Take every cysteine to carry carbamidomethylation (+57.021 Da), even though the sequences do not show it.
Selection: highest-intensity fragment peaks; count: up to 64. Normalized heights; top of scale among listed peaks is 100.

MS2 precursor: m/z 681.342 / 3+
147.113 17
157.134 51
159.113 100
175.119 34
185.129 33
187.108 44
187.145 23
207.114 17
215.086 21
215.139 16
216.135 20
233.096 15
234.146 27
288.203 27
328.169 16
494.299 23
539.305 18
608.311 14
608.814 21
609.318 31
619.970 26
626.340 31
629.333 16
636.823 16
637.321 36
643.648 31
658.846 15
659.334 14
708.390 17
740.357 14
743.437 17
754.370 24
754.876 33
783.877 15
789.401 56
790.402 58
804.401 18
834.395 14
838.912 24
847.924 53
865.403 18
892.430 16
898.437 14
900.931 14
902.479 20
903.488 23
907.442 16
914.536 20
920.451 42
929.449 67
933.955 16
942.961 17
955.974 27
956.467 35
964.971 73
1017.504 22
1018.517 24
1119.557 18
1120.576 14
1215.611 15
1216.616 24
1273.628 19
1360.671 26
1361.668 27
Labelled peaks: 147.113 y1; 234.146 y2; 494.299 y4; 609.318 y5; 708.390 y6; 740.357 y12++; 804.401 y13++; 847.924 y14++; 929.449 y15++; 619.970 y15+++; 964.971 y16++; 643.648 y16+++; 185.129 b2; 216.135 y2-H2O; 838.912 y14-H2O++; 920.451 y15-H2O++; 955.974 y16-H2O++; 956.467 y16-NH3++; 157.134 a2
Proposed peptides:
1. IAYSKDFETLKVDFLSK with a calcium ion in place of two protons (+37.947 Da); the site is not settled, highly likely, 90%
From protein: Glutathione S-transferase class-mu 26 kDa isozyme (P08515) | Position in protein: 109-125 | Organism: Schistosoma japonicum

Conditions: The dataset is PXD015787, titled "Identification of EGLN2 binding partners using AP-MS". The sample under study is from Homo sapiens. Experimental condition: material: cell lysate GST pull-down; extract: GST affinity purification, tryptic peptides. Protease: trypsin. Fragment spectra were generated by HCD and measured on Q Exactive.